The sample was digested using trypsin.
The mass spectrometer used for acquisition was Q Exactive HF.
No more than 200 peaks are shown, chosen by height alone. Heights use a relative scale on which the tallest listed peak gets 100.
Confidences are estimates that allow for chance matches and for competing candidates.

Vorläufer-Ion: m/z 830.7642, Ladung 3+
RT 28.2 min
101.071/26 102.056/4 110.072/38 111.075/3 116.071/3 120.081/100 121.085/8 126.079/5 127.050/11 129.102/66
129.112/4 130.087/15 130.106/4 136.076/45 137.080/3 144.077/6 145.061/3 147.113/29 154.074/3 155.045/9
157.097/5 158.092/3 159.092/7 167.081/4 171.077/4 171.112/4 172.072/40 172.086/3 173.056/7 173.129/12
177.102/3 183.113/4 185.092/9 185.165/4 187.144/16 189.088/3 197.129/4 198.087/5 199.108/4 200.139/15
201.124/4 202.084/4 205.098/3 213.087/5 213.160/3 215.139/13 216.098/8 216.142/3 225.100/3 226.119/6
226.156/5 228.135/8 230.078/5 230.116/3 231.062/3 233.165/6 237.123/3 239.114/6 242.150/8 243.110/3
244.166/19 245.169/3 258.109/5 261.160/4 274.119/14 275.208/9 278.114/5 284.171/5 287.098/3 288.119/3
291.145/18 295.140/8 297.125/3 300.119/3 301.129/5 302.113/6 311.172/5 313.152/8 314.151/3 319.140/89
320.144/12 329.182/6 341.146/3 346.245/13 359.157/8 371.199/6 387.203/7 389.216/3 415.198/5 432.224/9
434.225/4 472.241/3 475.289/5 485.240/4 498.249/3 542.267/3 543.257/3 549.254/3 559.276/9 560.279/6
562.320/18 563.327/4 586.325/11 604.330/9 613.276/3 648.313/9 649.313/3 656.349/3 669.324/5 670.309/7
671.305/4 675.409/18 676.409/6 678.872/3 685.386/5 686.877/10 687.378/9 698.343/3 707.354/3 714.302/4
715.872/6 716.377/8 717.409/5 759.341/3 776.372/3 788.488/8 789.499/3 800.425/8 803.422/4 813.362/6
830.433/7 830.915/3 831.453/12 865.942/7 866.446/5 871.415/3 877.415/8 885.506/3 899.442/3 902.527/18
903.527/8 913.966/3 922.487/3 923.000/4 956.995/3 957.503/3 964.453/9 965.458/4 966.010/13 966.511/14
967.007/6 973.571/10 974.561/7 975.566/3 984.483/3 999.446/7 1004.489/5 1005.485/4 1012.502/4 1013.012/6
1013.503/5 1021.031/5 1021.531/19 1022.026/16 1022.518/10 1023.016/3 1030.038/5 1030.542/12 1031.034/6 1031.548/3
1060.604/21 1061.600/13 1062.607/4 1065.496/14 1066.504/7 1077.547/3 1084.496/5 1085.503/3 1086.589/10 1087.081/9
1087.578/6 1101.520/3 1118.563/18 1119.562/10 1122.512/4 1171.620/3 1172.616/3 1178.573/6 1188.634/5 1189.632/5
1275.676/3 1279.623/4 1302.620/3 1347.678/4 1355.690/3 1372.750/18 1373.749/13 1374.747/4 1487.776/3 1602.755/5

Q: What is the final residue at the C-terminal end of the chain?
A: K, that is, lysine.

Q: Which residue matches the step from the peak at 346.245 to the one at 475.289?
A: Spacing 129.044 -> glutamate (E), residue mass 129.043.

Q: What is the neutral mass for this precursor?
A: Using (m/z − 1.00728) × 3, the mass is 2489.271 Da.

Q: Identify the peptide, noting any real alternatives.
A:
1. NGFIQSLKDDPSQSANLLSEAKK, almost certain, 99%

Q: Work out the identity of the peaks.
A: 101.071 imm(Q), 102.056 imm(E), 120.081 imm(F), 121.085 imm(F) isotope, 129.102 y1-H2O, 130.087 y1-NH3, 130.106 y1-H2O isotope, 144.077 a2, 147.113 y1, 155.045 b2-NH3, 157.097 internal PS-CO, 167.081 internal PS-H2O, 172.072 b2, 173.129 internal SL-CO, 177.102 internal GF-CO, 183.113 internal SL-H2O, 185.092 internal PS, 198.087 internal QS-H2O, 200.139 internal AK, 201.124 internal SL, 205.098 internal GF, 213.087 internal DP, 216.098 internal QS, 228.135 internal NL, 231.062 internal DD, 233.165 internal FI-CO, 242.150 internal IQ, 261.160 internal FI, 275.208 y2, 288.119 internal SEA, 291.145 a3, 295.140 internal PSQ-H2O, 300.119 internal DPS, 301.129 b3-H2O, 302.113 b3-NH3, 311.172 internal IQS-H2O, 313.152 internal PSQ, 319.140 b3, 320.144 b3 isotope, 329.182 internal IQS, 346.245 y3, 359.157 internal KDD, 389.216 internal FIQ, 415.198 b4-NH3, 432.224 b4, 472.241 internal LKDD, 475.289 y4, 542.267 b5-H2O, 543.257 b5-NH3, 562.320 y5, 563.327 y5 isotope, 586.325 y11-NH3 2+, 675.409 y6, 676.409 y6 isotope, 686.877 y13 2+, 687.378 y13 2+ isotope, 788.488 y7, 865.942 y16 2+, 866.446 y16 2+ isotope, 885.506 y8-NH3, 899.442 b17-H2O 2+, 902.527 y8, 903.527 y8 isotope, 922.487 y17 2+, 956.995 y18-H2O 2+, 957.503 y18-H2O 2+ isotope, 966.010 y18 2+, 966.511 y18 2+ isotope, 967.007 y18 2+ 2nd isotope, 973.571 y9, 1021.031 y19-H2O 2+, 1021.531 y19-NH3 2+, 1022.026 y19-NH3 2+ isotope, 1030.038 y19 2+, 1060.604 y10, 1061.600 y10 isotope, 1062.607 y10 2nd isotope, 1086.589 y20 2+, 1101.520 b10-NH3, 1118.563 b10, 1119.562 b10 isotope, 1171.620 y11-NH3, 1172.616 y11-NH3 isotope, 1188.634 y22 2+, 1302.620 b12, 1372.750 y13, 1373.749 y13 isotope, 1374.747 y13 2nd isotope, 1487.776 y14